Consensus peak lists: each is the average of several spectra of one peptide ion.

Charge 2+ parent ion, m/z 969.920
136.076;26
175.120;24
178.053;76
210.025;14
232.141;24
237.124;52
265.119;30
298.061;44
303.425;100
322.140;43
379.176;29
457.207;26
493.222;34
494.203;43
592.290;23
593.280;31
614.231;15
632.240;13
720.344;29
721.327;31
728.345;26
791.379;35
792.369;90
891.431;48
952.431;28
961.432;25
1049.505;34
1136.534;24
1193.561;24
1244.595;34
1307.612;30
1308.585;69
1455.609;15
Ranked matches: {"TYGYM[Oxidation]NGSSAVAQVN[Deamidated]M[Oxidation]GR": 0.99}
Modifications: oxidation on M5, deamidation on N15 and oxidation on M16
Molecular formula: C79H123N23O30S2
Backbone bonds with an ion: 13 of 17
Order taken from the database: T1-Y2, Y4-M5, S9-A10, Q13-V14
Fragment ions:
| m/z | ion |
|---|---|
| 792.37 | y7 |
| 237.12 | a2 |
| 891.43 | y8 |
| 494.20 | y4 |
| 322.14 | b3 |
| 1049.51 | y10 |
| 721.33 | y6 |
| 1307.61 | y13 |
| 265.12 | b2 |
| 379.18 | y3 |
| 136.08 | imm Y |
| 1136.53 | y11 |
| 1193.56 | y12 |
| 175.12 | y1 |
| 232.14 | y2 |
| 614.23 | b5-H2O |
| 632.24 | b5 |

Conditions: Taxonomy: Escherichia coli. The fragmentation method was HCD.